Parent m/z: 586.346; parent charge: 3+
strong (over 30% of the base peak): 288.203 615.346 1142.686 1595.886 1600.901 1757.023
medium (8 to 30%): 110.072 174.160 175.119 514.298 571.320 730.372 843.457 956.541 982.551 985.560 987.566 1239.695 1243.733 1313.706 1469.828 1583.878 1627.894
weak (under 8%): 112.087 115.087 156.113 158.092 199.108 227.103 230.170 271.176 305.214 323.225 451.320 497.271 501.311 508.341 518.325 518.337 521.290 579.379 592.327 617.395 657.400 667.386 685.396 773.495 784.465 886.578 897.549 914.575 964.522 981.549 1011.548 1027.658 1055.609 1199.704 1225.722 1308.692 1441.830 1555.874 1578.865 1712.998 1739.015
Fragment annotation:
175.119 → y(1) +R
288.203 → y(2) +L
514.298 → y(4) +PE
615.346 → y(5) +T
730.372 → y(6) +D
843.457 → y(7) +L
956.541 → y(8) +I
1055.609 → y(9) +V
1239.695 → y(11) +PS
518.337 → b(2) +(tmtpro)-GR
914.575 → b(6)
1027.658 → b(7) +L
1142.686 → b(8) +D
1243.733 → b(9) +T
1469.828 → b(11) +PE
158.092 → y(1)-NH3
271.176 → y(2)-NH3
497.271 → y(4)-NH3
501.311 → b(2)-NH3
685.396 → b(4)-NH3
784.465 → b(5)-NH3
897.549 → b(6)-NH3
1225.722 → b(9)-H2O
886.578 → a(6)
1441.830 → a(11)
1757.023 → prec
199.108 → int TP
227.103 → int PE
112.087 → imm. R-NH3
305.214 → cleaved tag
First choice: (tmtpro)-GRPSVILDTPELR
Match probability: 0.99
Alternative assignments: nothing close
Modifications: a TMTpro tag on the N-terminus | Elemental formula: C71[13C]7H134N20[15N]2O23 | Calculated monoisotopic mass: 1756.0168 Da | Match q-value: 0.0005 | Species: Python bivittatus | Observed mass: 1756.016 Da | Order taken from the database: G1-R2, P3-S4, P10-E11

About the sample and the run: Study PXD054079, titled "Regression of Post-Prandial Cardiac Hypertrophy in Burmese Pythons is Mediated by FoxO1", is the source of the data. The biological material was derived from Python bivittatus. Recorded for this sample: material: heart ventricle tissue; mixed: pooled feeding timepoints (TMT multiplex). Enzyme: trypsin. MS/MS acquired on Q Exactive HF-X. The peak lists were processed by MaxQuant, which moves fragments of known charge to their 1+ m/z.